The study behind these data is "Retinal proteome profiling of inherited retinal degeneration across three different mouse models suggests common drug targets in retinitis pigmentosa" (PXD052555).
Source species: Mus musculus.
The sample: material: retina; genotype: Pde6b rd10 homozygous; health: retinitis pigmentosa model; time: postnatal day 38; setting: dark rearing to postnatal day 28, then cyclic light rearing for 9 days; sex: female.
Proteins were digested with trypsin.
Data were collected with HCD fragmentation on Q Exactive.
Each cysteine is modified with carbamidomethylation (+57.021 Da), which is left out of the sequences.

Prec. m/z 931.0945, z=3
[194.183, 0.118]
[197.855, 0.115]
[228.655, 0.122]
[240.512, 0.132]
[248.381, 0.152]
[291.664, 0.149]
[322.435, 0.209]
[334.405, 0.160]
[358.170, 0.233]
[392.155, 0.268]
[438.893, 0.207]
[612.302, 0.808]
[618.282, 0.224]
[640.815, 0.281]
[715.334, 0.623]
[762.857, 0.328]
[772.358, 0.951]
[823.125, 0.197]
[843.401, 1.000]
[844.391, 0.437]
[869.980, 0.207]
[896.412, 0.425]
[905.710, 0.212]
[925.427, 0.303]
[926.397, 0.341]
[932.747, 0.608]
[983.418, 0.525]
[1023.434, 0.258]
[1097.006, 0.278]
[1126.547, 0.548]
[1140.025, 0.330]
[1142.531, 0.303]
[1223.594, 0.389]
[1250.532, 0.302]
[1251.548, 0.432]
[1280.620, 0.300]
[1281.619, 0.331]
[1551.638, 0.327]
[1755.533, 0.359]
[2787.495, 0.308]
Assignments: 618.282 is y6, 715.334 is y7, 358.170 is y7^2, 772.358 is y8, 843.401 is y9, 1126.547 is y12, 1223.594 is y13, 612.302 is y13^2, 1280.620 is y14, 640.815 is y14^2, 762.857 is y16^2, 896.412 is y19^2, 926.397 is b10-NH3, 983.418 is b11-NH3, 1250.532 is b14-NH3, 1551.638 is b17-NH3, 925.427 is prec-NH3^3, 1281.619 is y14+i
Potential peptides:
#1 QGPSGSSGERGPP(+15.99)GP(+15.99)MGPP(+15.99)GLAGPP(+15.99)GESGR (20%)
#2 QGPSGSSGERGPP(+15.99)GPM(+15.99)GPP(+15.99)GLAGPP(+15.99)GESGR (15%)
Precursor neutral mass: 2790.262 Da